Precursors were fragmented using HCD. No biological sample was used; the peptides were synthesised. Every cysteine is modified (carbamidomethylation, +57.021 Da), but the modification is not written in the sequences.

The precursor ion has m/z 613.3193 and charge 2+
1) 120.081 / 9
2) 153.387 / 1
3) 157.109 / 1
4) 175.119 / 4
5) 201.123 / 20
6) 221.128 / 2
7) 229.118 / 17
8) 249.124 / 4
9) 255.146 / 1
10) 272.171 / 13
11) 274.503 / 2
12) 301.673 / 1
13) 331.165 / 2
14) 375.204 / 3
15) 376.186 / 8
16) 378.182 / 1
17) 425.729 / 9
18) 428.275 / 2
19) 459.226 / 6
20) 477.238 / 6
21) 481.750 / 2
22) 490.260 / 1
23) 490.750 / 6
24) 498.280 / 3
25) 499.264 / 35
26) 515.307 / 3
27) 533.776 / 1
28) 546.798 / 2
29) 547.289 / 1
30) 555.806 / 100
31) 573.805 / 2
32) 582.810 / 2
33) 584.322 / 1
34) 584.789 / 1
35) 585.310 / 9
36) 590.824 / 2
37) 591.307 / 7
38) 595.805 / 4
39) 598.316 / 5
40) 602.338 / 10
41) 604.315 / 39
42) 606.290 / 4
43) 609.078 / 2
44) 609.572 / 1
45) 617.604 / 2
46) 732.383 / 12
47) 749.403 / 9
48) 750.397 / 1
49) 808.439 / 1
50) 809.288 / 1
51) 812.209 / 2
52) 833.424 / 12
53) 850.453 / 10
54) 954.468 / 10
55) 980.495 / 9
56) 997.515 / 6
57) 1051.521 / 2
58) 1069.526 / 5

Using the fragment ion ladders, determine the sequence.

The precursor sits at m/z 613.3193 with charge 2+, so the neutral mass is 1224.624 Da.

Start at 19.018 (water plus a proton) and follow the y series from the C-terminus:
y1 175.119: +156.101 = R
y2 272.171: +97.052 = P
y3 428.275: +156.104 = R
y4 515.307: +87.032 = S
y5 602.338: +87.031 = S
y6 749.403: +147.065 = F
y7 850.453: +101.050 = T
y8 997.515: +147.062 = F
Interval from the last y ion to the full peptide (MH+): 228.12 = a gap that may be D + L/I, or E + V (this step gives no order)

Reading from the N-terminal end, the b series starts at a proton (1.007):
b2 229.118: +228.111 = a gap that may be D + L/I, or E + V, or M + P (this step gives no order)
b3 376.186: +147.068 = F
b4 477.238: +101.052 = T
b ion 954.468: +477.230 = residues left unassigned
b ion 1051.521: +97.053 = P
Gap between the last b ion and the whole peptide (MH+, less water): 156.10 = R

So far the sequence reads <gap 228.111>FTFSSRPR, with masses in place of the unread parts.

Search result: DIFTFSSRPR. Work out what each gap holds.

228.111 Da is DI, whose residues add up to 228.111.
Calculated mass 1224.625 Da; observed 1224.624 Da.

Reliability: 0.99
Assignments:
imm. F 120.081
y1-H2O 157.109
y1 175.119
a2 201.123
int(FT-CO) 221.128
b2 229.118
int(FT) 249.124
y2-NH3 255.146
y2 272.171
y5 2+ 301.673
y6 2+ 375.204
b3 376.186
y7 2+ 425.729
y3 428.275
b4-H2O 459.226
b4 477.238
y8-H2O 2+ 490.260
y8-NH3 2+ 490.750
y4-NH3 498.280
y8 2+ 499.264
y4 515.307
y9-H2O 2+ 546.798
y9-NH3 2+ 547.289
y9 2+ 555.806
y5-H2O 584.322
y5-NH3 585.310
y5 602.338
precursor-H2O 2+ 604.315
b5-H2O 606.290
y6-NH3 732.383
y6 749.403
y7-NH3 833.424
y7 850.453
b8 954.468
y8-NH3 980.495
y8 997.515
b9 1051.521